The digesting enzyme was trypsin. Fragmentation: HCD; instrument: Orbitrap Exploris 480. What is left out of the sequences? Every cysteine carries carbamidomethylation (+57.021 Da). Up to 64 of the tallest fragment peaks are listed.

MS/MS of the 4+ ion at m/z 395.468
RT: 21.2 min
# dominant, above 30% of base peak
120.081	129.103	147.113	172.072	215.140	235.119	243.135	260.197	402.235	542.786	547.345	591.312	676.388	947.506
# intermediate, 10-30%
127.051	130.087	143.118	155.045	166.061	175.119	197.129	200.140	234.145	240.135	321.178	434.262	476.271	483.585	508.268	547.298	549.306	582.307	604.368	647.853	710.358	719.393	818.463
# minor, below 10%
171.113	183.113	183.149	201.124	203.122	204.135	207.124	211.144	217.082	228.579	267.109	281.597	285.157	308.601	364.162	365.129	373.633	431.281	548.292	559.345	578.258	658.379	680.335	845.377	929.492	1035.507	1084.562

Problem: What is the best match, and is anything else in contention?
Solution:
#1 IGNLPHEVDKSELK 99%

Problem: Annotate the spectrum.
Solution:
- 129.103: y1-H2O
- 130.087: y1-NH3
- 143.118: a2
- 147.113: y1
- 171.113: b2
- 260.197: y2
- 285.157: b3
- 364.162: int. PHE
- 476.271: y4
- 542.786: y9^2+
- 578.258: int. PHEVD
- 582.307: y10-H2O^2+
- 591.312: y10^2+
- 604.368: y5
- 647.853: y11^2+
- 719.393: y6
- 818.463: y7
- 929.492: y8-H2O
- 947.506: y8
- 1084.562: y9